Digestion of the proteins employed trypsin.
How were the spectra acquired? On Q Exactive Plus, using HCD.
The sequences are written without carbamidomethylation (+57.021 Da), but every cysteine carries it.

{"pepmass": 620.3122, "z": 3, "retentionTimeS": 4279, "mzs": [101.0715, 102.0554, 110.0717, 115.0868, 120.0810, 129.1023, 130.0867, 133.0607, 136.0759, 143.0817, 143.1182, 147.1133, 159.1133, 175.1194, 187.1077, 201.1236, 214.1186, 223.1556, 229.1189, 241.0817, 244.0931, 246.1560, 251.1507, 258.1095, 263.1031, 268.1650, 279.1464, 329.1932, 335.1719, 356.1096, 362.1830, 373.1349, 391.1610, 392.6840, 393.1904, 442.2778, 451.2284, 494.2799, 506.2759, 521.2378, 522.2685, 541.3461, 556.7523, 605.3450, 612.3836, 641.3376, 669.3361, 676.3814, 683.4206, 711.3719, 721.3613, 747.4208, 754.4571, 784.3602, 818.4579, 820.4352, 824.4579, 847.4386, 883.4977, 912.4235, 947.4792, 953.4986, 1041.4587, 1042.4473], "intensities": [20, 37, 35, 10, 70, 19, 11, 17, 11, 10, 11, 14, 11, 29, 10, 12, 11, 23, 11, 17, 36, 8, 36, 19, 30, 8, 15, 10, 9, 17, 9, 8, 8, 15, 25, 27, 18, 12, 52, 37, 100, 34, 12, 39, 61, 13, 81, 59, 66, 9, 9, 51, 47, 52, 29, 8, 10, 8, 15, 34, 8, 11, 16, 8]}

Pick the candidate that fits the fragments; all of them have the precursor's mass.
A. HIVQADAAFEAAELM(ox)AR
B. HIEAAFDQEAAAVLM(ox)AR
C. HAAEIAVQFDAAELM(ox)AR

Candidate B, HIEAAFDQEAAAVLM(ox)AR. b and y ions with a match: 6 for A, 19 for B and 7 for C.

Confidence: almost certain, 99%
Marked peaks:
y1 175.1194
y2 246.1560
y3 393.1904
y4 506.2759
y5 605.3450
y6 676.3814
y7 747.4208
y8 818.4579
b2 251.1507
b4 451.2284
b5 522.2685
b6 669.3361
b6++ 335.1719
b7 784.3602
b7++ 392.6840
b8 912.4235
b9 1041.4587
b9++ 521.2378
b10++ 556.7523
y3-CH4SO 329.1932
y4-CH4SO 442.2778
y5-CH4SO 541.3461
y6-CH4SO 612.3836
y7-CH4SO 683.4206
y8-CH4SO 754.4571
y9-CH4SO 883.4977
b3-H2O 362.1830
a2 223.1556
a6 641.3376
int. AA-CO 115.0868
int. AA 143.0817
int. AAA 214.1186
int. DQ 244.0931
int. QE 258.1095
int. FD 263.1031
int. DQE 373.1349
int. FDQ 391.1610
imm Q 101.0715
imm E 102.0554
imm H 110.0717
imm F 120.0810